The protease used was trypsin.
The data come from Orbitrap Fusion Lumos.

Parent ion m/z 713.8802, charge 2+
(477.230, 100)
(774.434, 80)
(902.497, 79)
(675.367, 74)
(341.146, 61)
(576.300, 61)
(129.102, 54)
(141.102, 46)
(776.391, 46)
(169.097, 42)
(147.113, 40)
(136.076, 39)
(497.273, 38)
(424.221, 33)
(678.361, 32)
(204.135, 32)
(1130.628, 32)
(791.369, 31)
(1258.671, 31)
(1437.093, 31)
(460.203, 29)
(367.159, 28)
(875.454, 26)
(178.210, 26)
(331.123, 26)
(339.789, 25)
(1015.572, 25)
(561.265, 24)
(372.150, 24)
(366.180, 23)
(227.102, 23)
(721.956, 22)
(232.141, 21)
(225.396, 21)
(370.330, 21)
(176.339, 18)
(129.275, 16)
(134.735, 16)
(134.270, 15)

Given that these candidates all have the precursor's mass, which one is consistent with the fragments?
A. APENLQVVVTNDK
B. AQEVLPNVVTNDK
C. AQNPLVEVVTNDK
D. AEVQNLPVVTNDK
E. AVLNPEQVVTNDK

Answer: A
Matching the b and y ions to the spectrum gives 10 for A, 5 for B, 5 for C, 5 for D and 5 for E.

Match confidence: 99%
Fragment ions:
  129.102 y1-H2O+
  141.102 a2+
  147.113 y1+
  169.097 b2+
  227.102 int PE
  331.123 int TND
  341.146 int PEN
  460.203 y4-NH3+
  477.230 y4+
  576.300 y5+
  675.367 y6+
  678.361 y12++
  774.434 y7+
  902.497 y8+
  1015.572 y9+
  1258.671 y11+